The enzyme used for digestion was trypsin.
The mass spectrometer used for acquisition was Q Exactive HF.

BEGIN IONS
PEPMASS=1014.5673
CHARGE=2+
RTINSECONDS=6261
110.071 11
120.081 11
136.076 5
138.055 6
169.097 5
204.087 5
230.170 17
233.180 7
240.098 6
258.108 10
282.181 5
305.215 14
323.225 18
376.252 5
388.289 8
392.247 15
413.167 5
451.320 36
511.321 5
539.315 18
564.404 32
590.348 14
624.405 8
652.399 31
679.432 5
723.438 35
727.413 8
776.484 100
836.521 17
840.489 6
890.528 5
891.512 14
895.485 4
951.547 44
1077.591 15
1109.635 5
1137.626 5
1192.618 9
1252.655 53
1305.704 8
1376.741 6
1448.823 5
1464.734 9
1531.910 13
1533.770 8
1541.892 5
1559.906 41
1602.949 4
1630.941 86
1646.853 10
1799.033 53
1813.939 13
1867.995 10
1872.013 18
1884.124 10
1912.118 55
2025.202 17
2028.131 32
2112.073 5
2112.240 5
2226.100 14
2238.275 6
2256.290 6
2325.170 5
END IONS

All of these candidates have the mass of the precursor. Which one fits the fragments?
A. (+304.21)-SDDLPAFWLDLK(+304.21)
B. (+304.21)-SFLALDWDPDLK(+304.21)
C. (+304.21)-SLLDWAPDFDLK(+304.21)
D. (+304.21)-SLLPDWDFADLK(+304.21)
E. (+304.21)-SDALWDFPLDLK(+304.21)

Answer: B ((+304.21)-SFLALDWDPDLK(+304.21)). For the b and y ions, the match counts are 5 for A, 18 for B, 6 for C, 5 for D and 5 for E.

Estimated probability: 99%
Fragment ions: y1+ = 451.320, y2+ = 564.404, y3+ = 679.432, y4+ = 776.484, y5+ = 891.512, y6+ = 1077.591, y7+ = 1192.618, y8+ = 1305.704, y9+ = 1376.741, b1+ = 392.247, b2+ = 539.315, b3+ = 652.399, b4+ = 723.438, b5+ = 836.521, b6+ = 951.547, b7+ = 1137.626, b8+ = 1252.655, b10+ = 1464.734, a2+ = 511.321, a3+ = 624.405, a7+ = 1109.635, precursor+ = 2028.131, immonium F = 120.081, tag ion = 305.215